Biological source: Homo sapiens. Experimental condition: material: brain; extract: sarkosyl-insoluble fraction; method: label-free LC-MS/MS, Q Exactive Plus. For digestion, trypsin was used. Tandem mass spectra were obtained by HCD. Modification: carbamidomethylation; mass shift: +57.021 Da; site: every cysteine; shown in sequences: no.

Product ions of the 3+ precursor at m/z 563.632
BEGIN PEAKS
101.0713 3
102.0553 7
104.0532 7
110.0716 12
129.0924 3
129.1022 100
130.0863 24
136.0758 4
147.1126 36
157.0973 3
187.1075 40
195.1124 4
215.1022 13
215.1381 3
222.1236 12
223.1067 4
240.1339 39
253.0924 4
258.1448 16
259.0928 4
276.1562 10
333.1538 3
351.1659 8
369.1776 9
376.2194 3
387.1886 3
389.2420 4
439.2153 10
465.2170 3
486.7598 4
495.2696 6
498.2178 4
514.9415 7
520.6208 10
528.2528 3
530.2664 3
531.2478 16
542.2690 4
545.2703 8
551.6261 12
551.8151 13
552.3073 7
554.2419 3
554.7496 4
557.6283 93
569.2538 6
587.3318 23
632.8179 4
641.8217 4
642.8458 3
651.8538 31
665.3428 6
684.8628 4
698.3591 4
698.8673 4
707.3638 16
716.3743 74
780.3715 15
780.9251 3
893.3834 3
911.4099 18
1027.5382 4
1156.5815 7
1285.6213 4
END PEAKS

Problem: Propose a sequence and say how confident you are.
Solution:
1. EKEEAIQRQSTLEK (0.99)

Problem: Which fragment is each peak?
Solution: y1-H2O+ (129.10), precursor-H2O+++ (557.63), y12++ (716.37), b2-H2O+ (240.13), y1+ (147.11), y11++ (651.85), y1-NH3+ (130.09), y10++ (587.33), b12++ (707.36), b2+ (258.14), y9++ (551.82), y13+++ (520.62), y2+ (276.16), b3-H2O+ (369.18), a1+ (102.06), b5-H2O+ (569.25), y8++ (495.27), b4-H2O+ (498.22), y8-NH3++ (486.76), EE internal (259.09), b11-H2O++ (641.82), b12-H2O++ iso1 (698.87), b12-H2O++ (698.36), y3+ (389.24), b3+ (387.19), TL internal (215.14), imm Q (101.07), y11-H2O++ (642.85)